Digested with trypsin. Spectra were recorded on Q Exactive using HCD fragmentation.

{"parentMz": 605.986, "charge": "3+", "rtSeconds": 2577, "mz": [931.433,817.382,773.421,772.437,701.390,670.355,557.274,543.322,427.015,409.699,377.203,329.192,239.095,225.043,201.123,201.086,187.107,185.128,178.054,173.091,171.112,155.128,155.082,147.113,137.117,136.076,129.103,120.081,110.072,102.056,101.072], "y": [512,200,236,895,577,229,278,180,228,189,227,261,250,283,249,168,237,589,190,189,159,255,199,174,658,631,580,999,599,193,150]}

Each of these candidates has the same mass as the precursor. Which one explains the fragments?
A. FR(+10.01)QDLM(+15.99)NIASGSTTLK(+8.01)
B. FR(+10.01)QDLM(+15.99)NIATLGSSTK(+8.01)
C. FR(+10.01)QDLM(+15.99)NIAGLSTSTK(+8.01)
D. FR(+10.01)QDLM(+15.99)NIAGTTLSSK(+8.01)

D, namely FR(+10.01)QDLM(+15.99)NIAGTTLSSK(+8.01). Matched b and y fragment ions: 7 for A, 7 for B, 7 for C and 9 for D.

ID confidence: very strong, 99%
Interpreted peaks: imm(Q) = 101.07 | imm(F) = 120.08 | y1-H2O = 137.12 | y1 = 155.13 | internal IA = 185.13 | internal LS = 201.12 | y3 = 329.19 | y5 = 543.32 | b4 = 557.27 | b5 = 670.36 | y7 = 701.39 | y8 = 772.44 | b6 = 817.38 | b7 = 931.43